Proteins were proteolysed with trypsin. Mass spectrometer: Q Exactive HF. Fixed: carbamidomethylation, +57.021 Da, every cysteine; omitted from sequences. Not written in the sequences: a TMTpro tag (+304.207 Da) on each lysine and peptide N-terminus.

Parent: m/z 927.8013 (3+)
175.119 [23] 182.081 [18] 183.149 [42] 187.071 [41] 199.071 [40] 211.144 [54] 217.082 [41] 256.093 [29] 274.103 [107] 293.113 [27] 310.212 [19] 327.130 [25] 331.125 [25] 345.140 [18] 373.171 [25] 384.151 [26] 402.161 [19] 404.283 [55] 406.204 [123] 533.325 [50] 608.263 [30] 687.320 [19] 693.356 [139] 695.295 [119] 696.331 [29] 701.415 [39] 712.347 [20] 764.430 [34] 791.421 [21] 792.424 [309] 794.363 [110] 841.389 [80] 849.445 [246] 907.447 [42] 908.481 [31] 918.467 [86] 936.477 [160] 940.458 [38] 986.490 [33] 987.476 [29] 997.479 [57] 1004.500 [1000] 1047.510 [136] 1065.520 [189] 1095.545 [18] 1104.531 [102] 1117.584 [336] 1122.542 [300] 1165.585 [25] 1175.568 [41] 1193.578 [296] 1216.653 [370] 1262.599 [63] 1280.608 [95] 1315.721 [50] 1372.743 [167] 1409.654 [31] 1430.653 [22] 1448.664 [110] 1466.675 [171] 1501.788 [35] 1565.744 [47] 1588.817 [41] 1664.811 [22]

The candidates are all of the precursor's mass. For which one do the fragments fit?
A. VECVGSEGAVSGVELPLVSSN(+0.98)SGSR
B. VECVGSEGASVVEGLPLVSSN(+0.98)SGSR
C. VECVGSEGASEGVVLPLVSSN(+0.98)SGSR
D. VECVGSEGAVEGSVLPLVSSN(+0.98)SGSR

C - VECVGSEGASEGVVLPLVSSN(+0.98)SGSR. Matched ions (b and y): 19 for A, 21 for B, 27 for C and 21 for D.

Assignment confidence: confident
Assignments:
175.119  y1
406.204  y4
608.263  y6
695.295  y7
794.363  y8
907.447  y9
1004.500  y10
1117.584  y11
1216.653  y12
1315.721  y13
1372.743  y14
1501.788  y15
1588.817  y16
404.283  b1
533.325  b2
693.356  b3
792.424  b4
849.445  b5
936.477  b6
1065.520  b7
1122.542  b8
1193.578  b9
1280.608  b10
1409.654  b11
1466.675  b12
1565.744  b13
1664.811  b14
986.490  y10-H2O
987.476  y10-NH3
918.467  b6-H2O
1047.510  b7-H2O
1104.531  b8-H2O
1175.568  b9-H2O
1262.599  b10-H2O
1448.664  b12-H2O
764.430  a4
908.481  a6
1165.585  a9
183.149  int. LP-CO
187.071  int. EG
199.071  int. SE-H2O
211.144  int. LP
217.082  int. SE
256.093  int. GSE-H2O
274.103  int. GSE
310.212  int. VLP
331.125  int. GSEG
345.140  int. SEGA
373.171  int. VGSE